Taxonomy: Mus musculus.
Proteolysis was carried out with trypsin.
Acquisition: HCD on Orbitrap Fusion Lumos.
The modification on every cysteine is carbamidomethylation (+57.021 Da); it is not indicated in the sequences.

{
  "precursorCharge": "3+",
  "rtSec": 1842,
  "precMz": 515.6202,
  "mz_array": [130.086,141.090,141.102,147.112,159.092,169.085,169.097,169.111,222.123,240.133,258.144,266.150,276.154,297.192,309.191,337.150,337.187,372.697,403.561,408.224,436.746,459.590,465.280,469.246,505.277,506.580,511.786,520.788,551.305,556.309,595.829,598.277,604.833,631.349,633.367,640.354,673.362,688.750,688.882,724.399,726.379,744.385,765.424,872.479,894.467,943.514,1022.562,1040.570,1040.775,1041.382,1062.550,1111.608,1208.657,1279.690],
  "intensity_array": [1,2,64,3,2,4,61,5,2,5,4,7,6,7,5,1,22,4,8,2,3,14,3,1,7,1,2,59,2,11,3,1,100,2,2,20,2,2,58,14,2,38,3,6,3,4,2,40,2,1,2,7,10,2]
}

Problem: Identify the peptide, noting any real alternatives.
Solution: PAPAPAPAKPK(+114.04)EEK, 99%

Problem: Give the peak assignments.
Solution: 130.086 y1-NH3, 141.102 a2, 147.112 y1, 169.097 b2, 240.133 int. APA, 258.144 y2-H2O, 266.150 b3, 276.154 y2, 297.192 int. PAK, 309.191 a4, 337.187 b4, 372.697 y5²⁺, 436.746 y6²⁺, 459.590 y12³⁺, 465.280 int. PAPAK, 505.277 b6, 511.786 y8-H2O²⁺, 520.788 y8²⁺, 556.309 y9²⁺, 595.829 y10-H2O²⁺, 598.277 int. PK(+114.04)EE, 604.833 y10²⁺, 631.349 y11-H2O²⁺, 640.354 y11²⁺, 673.362 b8, 688.882 y12²⁺, 724.399 y13²⁺, 726.379 y5-H2O, 744.385 y5, 765.424 int. PAKPK(+114.04)E, 872.479 y6, 943.514 y7, 1022.562 y8-H2O, 1040.570 y8, 1111.608 y9, 1208.657 y10, 1279.690 y11